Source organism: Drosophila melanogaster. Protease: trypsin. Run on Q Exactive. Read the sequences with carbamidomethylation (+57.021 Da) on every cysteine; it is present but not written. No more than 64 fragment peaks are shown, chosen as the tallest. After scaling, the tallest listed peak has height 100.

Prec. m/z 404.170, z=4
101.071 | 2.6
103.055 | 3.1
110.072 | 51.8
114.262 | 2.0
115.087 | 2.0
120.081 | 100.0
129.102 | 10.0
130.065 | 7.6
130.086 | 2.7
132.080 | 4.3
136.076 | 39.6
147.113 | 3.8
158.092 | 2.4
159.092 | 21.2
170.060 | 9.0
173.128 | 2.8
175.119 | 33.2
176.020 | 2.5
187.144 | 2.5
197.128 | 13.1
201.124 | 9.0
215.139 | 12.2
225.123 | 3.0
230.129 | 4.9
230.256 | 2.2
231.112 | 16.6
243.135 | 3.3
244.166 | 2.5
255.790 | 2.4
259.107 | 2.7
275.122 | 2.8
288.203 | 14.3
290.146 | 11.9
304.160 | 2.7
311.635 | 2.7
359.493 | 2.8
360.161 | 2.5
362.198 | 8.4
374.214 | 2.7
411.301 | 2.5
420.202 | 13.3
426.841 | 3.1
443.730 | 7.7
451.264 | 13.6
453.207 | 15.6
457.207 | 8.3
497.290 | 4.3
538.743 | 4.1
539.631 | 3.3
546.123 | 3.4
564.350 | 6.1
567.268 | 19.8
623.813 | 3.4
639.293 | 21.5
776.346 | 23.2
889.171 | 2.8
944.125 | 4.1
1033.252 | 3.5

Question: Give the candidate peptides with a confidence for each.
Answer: QFM[Oxidation]DYHHWYDR
ID confidence: 99%

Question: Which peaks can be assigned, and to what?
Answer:
* 175.12 = y1 +R
* 290.15 = y2 +D
* 453.21 = y3 +Y
* 639.29 = y4 +W
* 776.35 = y5 +H
* 457.21 = y6(2+) +H
* 538.74 = y7(2+) +Y
* 359.49 = y7(3+)
* 158.09 = y1-NH3
* 311.64 = y4-NH3(2+)
* 259.11 = b2-NH3
* 101.07 = a1
* 110.07 = imm H
* 120.08 = imm F
* 136.08 = imm Y
* 159.09 = imm W

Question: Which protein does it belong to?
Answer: Male fertility factor kl5 (kl-5, Q5LJN5), residues 2637 to 2647.

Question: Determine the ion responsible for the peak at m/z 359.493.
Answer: The identity of the m/z 359.493 peak is y7(3+): the last 7 residues (YHHWYDR), charge 3+.

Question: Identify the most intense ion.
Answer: At m/z 120.081: imm F, corresponding to the immonium ion of phenylalanine.